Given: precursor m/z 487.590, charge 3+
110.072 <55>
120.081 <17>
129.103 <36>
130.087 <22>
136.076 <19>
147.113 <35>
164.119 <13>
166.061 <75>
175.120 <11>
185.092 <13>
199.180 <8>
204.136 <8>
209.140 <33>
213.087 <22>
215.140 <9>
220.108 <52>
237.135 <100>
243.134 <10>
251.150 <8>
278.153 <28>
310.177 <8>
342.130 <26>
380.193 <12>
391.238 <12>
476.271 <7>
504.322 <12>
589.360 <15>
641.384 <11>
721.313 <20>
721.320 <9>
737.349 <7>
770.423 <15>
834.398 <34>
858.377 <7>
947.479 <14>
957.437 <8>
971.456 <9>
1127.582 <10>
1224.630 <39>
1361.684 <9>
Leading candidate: VHPDEIEHLIMK, 0.99
PTMs: none | Explained intensity: 62% | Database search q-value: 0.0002 | Protein: PCI domain-containing protein (SMACR_03510, A0A8S8ZHX5) | Position in protein: 307-318 | Organism: Sordaria macrospora
Ion assignments:
mz,ion
147.113,y1 +K
278.153,y2 +M
391.238,y3 +I
504.322,y4 +L
641.384,y5 +H
770.423,y6 +E
1127.582,y9 +DEI
1224.630,y10 +P
1361.684,y11 +H
237.135,b2 +VH
957.437,b8
129.103,y1-H2O
130.087,y1-NH3
209.140,a2
185.092,internal PD-CO
213.087,internal PD
215.140,internal EI-CO
243.134,internal EI
251.150,internal HL
342.130,internal PDE
380.193,internal IEH
721.320,internal PDEIEH
110.072,Imm-H

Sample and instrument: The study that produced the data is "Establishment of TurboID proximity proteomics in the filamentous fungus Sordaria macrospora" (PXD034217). The sample originates from Sordaria macrospora. Experimental condition: material: mycelium; medium: Sordaria Westergaard's medium with 50 nM biotin and 40 mg/L arginine; time: 4 days growth; treatment: biotin boost 10 µM, 30 min; extract: biotin affinity purification (Strep-Tactin). The sample was digested using trypsin. What were the spectra measured on? Q Exactive HF. Multiply charged fragments may be listed at their singly charged m/z, since the data were charge-deconvoluted.